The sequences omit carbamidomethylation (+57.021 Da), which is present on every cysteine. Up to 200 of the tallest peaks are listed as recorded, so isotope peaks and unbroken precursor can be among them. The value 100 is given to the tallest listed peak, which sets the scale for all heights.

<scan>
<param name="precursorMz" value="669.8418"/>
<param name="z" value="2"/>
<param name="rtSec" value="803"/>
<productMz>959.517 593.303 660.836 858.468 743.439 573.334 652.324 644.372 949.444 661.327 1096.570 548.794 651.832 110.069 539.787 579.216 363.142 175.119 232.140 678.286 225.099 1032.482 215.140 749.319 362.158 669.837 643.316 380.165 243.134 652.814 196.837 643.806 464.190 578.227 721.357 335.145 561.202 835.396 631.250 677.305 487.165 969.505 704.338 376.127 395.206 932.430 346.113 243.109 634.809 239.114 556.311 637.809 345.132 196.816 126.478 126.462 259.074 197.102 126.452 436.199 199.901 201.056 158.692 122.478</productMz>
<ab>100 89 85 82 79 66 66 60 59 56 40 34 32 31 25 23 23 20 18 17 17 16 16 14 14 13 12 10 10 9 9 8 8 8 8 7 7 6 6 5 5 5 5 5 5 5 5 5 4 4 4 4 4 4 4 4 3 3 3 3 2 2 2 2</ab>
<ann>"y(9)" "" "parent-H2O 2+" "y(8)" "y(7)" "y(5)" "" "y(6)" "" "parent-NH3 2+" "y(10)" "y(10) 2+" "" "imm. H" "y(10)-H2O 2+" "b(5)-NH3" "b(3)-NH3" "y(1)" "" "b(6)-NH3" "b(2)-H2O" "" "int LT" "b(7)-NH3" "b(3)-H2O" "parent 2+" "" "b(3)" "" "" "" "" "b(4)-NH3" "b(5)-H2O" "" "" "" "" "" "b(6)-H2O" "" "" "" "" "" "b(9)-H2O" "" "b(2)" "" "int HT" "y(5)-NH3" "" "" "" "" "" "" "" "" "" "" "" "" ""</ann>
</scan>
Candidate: QNHTDVAPSLTR
Reliability: 99%
Modified residues: none; Formula: C55H91N19O20; Calculated mass: 1337.6688 Da; Error: +0.2 ppm; Intensity explained: 67%; Cleavages seen: 7 of 11; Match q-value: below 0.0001; Source protein: Histidine kinase group protein (SMACR_02891, A0A8S8ZH53); Protein positions: 689-700
Likely co-fragmented peptide: IEM[Oxidation]GGNQPTYGR [z=2] - y(2) 232.140, b(2) 243.134, y(3) 395.206, y(5) 593.303, y(6) 721.357, y(9) 949.444

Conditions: Biological source: Sordaria macrospora. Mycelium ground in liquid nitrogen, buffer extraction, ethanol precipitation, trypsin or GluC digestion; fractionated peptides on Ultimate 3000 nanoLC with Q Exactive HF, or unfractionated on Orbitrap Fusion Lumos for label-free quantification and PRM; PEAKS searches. Experimental condition: strain: R19027 (wild type); genotype: wild type; genome: PRJNA391581; material: mycelium; time: 7 days; medium: BMM liquid medium; method: trypsin digestion, pH 8. The proteins underwent trypsin digestion.